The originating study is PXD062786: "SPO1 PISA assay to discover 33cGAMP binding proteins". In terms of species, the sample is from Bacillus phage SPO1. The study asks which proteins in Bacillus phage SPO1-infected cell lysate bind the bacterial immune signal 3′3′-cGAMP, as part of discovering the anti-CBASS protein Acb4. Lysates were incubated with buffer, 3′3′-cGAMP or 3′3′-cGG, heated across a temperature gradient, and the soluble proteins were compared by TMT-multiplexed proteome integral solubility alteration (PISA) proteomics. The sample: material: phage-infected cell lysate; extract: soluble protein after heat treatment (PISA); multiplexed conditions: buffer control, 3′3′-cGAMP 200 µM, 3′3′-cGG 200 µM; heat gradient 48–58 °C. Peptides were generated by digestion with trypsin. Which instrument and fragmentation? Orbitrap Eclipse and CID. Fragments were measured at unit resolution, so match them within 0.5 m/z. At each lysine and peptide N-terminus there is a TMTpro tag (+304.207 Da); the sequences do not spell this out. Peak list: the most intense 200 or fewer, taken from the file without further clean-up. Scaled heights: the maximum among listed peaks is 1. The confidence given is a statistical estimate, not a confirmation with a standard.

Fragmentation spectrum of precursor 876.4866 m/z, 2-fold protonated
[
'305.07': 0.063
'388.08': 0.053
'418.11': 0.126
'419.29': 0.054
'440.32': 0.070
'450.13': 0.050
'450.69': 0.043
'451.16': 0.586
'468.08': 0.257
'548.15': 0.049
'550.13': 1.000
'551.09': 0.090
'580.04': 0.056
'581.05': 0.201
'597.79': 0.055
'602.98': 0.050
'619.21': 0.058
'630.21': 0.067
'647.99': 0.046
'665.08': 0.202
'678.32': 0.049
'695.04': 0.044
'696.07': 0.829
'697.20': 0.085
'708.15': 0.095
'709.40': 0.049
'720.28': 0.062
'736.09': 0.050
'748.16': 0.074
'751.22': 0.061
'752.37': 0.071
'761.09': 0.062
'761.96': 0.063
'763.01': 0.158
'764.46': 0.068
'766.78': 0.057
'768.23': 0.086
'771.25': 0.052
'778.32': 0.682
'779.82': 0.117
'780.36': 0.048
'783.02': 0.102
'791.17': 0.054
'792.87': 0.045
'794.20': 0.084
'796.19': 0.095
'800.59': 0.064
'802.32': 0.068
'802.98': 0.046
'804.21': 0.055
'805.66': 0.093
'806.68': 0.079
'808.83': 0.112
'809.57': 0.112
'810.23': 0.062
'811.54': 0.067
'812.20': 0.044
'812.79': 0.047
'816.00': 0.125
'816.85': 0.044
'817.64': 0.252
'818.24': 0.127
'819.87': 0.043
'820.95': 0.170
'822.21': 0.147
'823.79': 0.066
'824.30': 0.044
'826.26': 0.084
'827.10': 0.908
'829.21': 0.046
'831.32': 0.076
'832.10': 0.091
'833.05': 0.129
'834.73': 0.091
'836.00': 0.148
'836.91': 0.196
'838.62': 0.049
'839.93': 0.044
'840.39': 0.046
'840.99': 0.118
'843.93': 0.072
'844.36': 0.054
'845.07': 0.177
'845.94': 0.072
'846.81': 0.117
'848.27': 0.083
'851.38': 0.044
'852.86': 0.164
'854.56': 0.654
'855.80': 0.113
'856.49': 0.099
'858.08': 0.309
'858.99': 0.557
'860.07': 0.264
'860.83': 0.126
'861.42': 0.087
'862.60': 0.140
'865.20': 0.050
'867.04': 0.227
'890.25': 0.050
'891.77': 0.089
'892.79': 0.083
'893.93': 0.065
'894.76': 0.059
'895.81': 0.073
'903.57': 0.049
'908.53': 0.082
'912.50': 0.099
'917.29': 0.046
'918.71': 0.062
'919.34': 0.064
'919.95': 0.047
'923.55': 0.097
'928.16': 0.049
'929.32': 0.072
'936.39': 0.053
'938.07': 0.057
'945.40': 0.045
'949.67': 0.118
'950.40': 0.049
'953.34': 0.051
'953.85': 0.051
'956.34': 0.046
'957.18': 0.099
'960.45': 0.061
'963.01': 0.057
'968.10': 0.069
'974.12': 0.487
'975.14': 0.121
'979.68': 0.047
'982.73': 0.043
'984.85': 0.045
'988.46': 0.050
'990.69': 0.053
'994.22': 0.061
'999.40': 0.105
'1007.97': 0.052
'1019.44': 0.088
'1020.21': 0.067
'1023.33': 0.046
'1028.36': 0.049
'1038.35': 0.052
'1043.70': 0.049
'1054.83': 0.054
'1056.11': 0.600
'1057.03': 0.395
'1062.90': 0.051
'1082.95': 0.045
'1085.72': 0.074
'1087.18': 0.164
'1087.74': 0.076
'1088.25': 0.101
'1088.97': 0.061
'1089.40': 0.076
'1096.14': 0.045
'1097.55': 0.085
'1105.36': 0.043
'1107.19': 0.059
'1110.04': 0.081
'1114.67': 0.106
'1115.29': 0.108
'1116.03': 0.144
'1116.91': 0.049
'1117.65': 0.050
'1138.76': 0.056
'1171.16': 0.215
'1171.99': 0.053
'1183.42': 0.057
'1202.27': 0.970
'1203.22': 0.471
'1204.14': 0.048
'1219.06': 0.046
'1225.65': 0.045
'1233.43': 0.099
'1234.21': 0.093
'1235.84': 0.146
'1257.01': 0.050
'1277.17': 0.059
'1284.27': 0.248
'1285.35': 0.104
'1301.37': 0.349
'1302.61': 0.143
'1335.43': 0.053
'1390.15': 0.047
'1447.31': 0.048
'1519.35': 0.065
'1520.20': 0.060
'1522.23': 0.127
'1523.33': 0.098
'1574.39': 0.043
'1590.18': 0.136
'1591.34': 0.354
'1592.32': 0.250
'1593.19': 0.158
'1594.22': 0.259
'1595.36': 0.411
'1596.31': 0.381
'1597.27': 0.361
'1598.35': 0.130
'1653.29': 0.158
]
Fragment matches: 451.16 (y1) | 550.13 (y2) | 665.08 (y3) | 778.32 (y4) | 1056.11 (y6) | 1171.16 (y7) | 1284.27 (y8) | 468.08 (b1) | 581.05 (b2) | 696.07 (b3) | 858.99 (b4) | 974.12 (b5) | 1087.18 (b6) | 1202.27 (b7) | 1301.37 (b8) | 1038.35 (y6-H2O) | 551.09 (y2 isotope) | 697.20 (b3 isotope) | 860.07 (b4 isotope) | 975.14 (b5 isotope) | 1057.03 (y6 isotope) | 1171.99 (y7 isotope) | 1203.22 (b7 isotope) | 1285.35 (y8 isotope)
Sequence: YIDYDLDVK 99%
PTMs: only the fixed ones
Elemental formula: C69[13C]14H128N12[15N]4O24
Mass error: -3.0 ppm
Cleavages seen: 8 of 8
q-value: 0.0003
Neutral mass: 1750.959 Da